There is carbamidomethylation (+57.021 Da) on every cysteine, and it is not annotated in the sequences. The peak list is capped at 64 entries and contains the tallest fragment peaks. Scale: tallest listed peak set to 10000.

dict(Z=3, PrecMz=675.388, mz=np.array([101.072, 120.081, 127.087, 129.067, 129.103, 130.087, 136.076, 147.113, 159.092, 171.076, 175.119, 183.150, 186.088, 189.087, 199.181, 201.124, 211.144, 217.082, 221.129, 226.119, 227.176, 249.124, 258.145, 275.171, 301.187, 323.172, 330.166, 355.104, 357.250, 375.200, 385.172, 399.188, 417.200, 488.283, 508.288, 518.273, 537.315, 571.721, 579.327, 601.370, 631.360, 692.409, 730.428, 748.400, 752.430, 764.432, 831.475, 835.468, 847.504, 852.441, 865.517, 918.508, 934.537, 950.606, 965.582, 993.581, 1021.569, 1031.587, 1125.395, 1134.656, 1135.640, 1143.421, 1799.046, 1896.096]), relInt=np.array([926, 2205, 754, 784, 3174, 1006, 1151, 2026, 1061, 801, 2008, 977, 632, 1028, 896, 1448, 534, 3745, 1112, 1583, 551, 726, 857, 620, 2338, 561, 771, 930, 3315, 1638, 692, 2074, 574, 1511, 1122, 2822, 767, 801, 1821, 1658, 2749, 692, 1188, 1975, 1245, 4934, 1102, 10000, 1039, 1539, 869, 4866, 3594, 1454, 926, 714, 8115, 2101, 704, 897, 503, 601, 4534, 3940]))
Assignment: AGPPQVTTKIISTVIGWQK
Confidence: very strong
Elemental formula: C93H154N24O26
Calculated mass: 2023.1466 Da
Intensity explained: 34%
Protein's organism: Trypanosoma brucei
Stretches of unproven order: A1-G2, Q5-I10, G16-W17
Fragment ions: a2+ = 101.072 | b2+ = 129.067 | y1-H2O+ = 129.103 | y1-NH3+ = 130.087 | y1+ = 147.113 | immonium W = 159.092 | b3+ = 226.119 | y2-NH3+ = 258.145 | y2+ = 275.171 | b4+ = 323.172 | b10-H2O++ = 488.283 | y4+ = 518.273 | y5+ = 631.360 | y6+ = 730.428 | y7+ = 831.475 | y8+ = 918.508 | a10+ = 965.582 | b10+ = 993.581 | y9+ = 1031.587 | y16+ = 1799.046 | y17+ = 1896.096

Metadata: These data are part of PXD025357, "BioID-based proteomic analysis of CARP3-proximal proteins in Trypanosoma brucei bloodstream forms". The sample comes from Trypanosoma brucei. Conditions of this sample: material: cells; time: bloodstream form. Digestion: trypsin. MS/MS acquired on Q Exactive. The software merged each recognised isotope cluster into one peak at charge 1.